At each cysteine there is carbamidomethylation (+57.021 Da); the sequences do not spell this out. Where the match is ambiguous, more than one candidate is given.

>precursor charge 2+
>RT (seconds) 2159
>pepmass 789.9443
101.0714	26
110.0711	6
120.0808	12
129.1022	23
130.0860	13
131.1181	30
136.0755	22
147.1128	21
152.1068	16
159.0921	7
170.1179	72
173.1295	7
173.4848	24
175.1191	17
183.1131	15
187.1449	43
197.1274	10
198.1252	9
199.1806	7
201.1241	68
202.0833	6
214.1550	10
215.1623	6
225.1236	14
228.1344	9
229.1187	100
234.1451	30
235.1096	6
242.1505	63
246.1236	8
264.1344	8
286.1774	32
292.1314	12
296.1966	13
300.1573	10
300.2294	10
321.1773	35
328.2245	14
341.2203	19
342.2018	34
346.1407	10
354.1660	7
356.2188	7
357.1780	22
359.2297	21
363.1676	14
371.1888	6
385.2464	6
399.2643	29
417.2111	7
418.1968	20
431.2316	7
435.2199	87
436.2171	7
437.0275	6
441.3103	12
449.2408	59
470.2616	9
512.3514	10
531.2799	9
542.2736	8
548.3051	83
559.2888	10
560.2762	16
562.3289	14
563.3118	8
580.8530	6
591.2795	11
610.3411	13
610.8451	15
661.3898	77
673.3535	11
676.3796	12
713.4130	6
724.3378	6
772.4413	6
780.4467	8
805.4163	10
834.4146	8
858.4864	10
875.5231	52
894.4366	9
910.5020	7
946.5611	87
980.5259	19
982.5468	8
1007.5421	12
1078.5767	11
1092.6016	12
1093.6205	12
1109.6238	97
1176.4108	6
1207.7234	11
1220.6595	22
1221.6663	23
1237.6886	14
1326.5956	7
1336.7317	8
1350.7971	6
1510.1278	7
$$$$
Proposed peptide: LDLQYAK(hib)LLNSSK 0.90
Modifications: hydroxyisobutyrylation on K7 | Error: +4.8 ppm | Matched intensity: 67% | Bond coverage: 11 of 12 | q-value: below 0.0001 | Protein match: Plectin (Plec, Q9QXS1) | Location: 742-754 | Protein's organism: Mus musculus
Ion assignments: y1 (147.1128), y2 (234.1451), y3 (321.1773), y4 (435.2199), y5 (548.3051), y6 (661.3898), y7 (875.5231), y8 (946.5611), y9 (1109.6238), y10 (1237.6886), b2 (229.1187), b3 (342.2018), b4 (470.2616), y1-H2O (129.1022), y1-NH3 (130.0860), y4-H2O (417.2111), y4-NH3 (418.1968), y5-NH3 (531.2799), y9-NH3 (1092.6016), y10-NH3 (1220.6595), y10-H2O 2+ (610.3411), a2 (201.1241), int(NS) (202.0833), int(LQ-CO) (214.1550), int(LN) (228.1344), int(YA) (235.1096), int(LQ) (242.1505), int(QY-CO) (264.1344), int(AK(hib)) (286.1774), int(QY) (292.1314), int(K(hib)L-CO) (300.2294), int(K(hib)L) (328.2245), int(LLN) (341.2203), int(DLQ) (357.1780), int(QYA) (363.1676), int(AK(hib)L) (399.2643), int(K(hib)LL) (441.3103), int(YAK(hib)) (449.2408), int(YAK(hib)L) (562.3289), imm(Q) (101.0714), imm(Y) (136.0755), y10-H2O 2+ isotope (610.8451), y10-NH3 isotope (1221.6663)

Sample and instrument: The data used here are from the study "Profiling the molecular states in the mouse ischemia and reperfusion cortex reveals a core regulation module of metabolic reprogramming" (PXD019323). The origin of the sample is Mus musculus. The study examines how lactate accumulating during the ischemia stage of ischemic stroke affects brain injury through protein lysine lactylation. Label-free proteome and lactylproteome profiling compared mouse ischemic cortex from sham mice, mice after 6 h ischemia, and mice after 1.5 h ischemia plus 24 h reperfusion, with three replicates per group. Proteins were proteolysed with trypsin. For these measurements the instrument was Q Exactive Plus and fragmentation was done by HCD.